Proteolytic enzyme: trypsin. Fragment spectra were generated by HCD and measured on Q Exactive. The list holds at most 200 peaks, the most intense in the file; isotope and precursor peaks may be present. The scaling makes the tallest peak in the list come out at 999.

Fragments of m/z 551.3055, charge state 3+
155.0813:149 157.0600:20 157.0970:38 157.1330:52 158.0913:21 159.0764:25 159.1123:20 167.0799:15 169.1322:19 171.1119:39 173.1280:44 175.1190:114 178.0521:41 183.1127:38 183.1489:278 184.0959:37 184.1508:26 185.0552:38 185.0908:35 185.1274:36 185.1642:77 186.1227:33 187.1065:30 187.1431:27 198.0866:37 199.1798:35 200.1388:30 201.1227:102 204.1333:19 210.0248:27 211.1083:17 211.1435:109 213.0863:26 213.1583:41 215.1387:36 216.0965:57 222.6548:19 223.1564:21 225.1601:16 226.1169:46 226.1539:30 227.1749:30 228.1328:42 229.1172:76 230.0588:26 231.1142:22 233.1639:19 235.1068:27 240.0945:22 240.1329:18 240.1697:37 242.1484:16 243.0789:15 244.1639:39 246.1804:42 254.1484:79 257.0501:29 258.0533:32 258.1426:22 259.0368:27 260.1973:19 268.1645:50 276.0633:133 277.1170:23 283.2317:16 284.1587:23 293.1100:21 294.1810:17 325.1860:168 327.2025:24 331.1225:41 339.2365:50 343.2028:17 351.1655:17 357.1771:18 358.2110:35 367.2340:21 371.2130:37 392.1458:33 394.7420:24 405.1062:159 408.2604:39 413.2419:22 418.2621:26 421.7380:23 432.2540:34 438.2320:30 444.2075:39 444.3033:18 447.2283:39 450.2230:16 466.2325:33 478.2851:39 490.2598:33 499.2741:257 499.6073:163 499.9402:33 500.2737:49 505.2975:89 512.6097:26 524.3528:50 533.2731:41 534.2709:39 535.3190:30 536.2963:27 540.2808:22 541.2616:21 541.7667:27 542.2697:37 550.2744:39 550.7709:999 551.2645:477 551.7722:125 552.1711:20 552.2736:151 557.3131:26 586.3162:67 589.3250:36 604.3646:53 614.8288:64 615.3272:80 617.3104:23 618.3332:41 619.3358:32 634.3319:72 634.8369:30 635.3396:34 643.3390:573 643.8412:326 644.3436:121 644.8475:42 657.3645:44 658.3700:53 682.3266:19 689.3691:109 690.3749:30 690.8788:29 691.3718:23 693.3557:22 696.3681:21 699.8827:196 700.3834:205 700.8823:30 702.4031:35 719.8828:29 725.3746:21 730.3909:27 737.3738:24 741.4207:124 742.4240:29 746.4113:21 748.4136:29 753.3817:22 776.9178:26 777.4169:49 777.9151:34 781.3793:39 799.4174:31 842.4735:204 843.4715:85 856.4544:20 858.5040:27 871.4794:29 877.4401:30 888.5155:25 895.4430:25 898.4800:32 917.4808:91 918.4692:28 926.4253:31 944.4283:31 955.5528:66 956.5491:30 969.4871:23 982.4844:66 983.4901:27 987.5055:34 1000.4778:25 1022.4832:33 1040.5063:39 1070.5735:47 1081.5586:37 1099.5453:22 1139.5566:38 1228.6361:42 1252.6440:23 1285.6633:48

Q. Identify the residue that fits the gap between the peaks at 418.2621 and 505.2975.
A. The gap is 87.0354, which matches serine (S), residue mass 87.0320.

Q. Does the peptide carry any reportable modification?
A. No reportable modification.

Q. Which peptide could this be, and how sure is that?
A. VGPLGGTDITHVSTAVK
Confidence in the match: 99%

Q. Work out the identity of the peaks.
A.
m/z 157.0970: b2
m/z 159.1123: y3 2+
m/z 198.0866: int GGT-H2O
m/z 201.1227: y4-NH3 2+
m/z 216.0965: int GGT
m/z 226.1539: a3
m/z 228.1328: int LGG
m/z 246.1804: y2
m/z 254.1484: b3
m/z 268.1645: int GPL
m/z 325.1860: int GPLG
m/z 331.1225: int GGTD
m/z 339.2365: a4
m/z 367.2340: b4
m/z 371.2130: y7 2+
m/z 418.2621: y4
m/z 421.7380: y8 2+
m/z 478.2851: y9 2+
m/z 499.2741: y15 3+
m/z 499.6073: y15 3+ isotope
m/z 499.9402: y15 3+ 2nd isotope
m/z 500.2737: y15 3+ 3rd isotope
m/z 505.2975: y5
m/z 541.2616: int PLGGTD
m/z 586.3162: y11 2+
m/z 604.3646: y6
m/z 614.8288: y12 2+
m/z 615.3272: y12 2+ isotope
m/z 634.3319: y13-H2O 2+
m/z 634.8369: y13-H2O 2+ isotope
m/z 635.3396: y13-H2O 2+ 2nd isotope
m/z 643.3390: y13 2+
m/z 643.8412: y13 2+ isotope
m/z 644.3436: y13 2+ 2nd isotope
m/z 644.8475: y13 2+ 3rd isotope
m/z 699.8827: y14 2+
m/z 700.3834: y14 2+ isotope
m/z 700.8823: y14 2+ 2nd isotope
m/z 741.4207: y7
m/z 742.4240: y7 isotope
m/z 748.4136: y15 2+
m/z 776.9178: y16 2+
m/z 842.4735: y8
m/z 843.4715: y8 isotope
m/z 955.5528: y9
m/z 956.5491: y9 isotope
m/z 1070.5735: y10
m/z 1228.6361: y12
m/z 1285.6633: y13